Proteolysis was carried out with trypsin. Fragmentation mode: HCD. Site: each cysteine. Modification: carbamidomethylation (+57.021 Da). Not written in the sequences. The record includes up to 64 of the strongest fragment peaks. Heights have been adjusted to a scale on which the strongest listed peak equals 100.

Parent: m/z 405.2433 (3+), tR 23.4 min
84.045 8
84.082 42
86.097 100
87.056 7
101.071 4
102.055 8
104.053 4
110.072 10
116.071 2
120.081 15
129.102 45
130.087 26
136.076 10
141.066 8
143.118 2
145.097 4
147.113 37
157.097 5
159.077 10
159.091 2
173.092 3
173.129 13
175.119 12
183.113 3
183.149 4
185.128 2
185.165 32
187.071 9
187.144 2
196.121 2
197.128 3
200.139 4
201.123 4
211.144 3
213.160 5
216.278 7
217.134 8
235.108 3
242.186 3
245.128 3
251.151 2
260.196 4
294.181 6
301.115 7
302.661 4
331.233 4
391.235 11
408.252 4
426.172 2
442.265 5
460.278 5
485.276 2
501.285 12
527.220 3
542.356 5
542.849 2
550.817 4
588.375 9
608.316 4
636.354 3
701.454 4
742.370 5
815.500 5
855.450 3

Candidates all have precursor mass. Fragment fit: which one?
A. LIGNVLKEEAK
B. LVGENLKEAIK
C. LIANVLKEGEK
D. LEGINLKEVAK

B, that is, LVGENLKEAIK. The b and y ion matches total 2 for A, 11 for B, 2 for C and 2 for D.

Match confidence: confident
Identified fragments:
m/z 84.05: Imm-E-H2O
m/z 84.08: Imm-K-NH3
m/z 86.10: Imm-L/I
m/z 87.06: Imm-N
m/z 102.06: Imm-E
m/z 129.10: y1-H2O+
m/z 130.09: y1-NH3+
m/z 147.11: y1+
m/z 157.10: internal-VG
m/z 159.08: internal-GE-CO
m/z 185.13: internal-AI
m/z 185.17: a2+
m/z 187.07: internal-GE
m/z 213.16: b2+
m/z 242.19: a3+
m/z 260.20: y2+
m/z 301.12: internal-GEN
m/z 331.23: y3+
m/z 408.25: y7++
m/z 442.27: y4-H2O+
m/z 460.28: y4+
m/z 501.29: y9++
m/z 550.82: y10++
m/z 588.38: y5+
m/z 701.45: y6+
m/z 815.50: y7+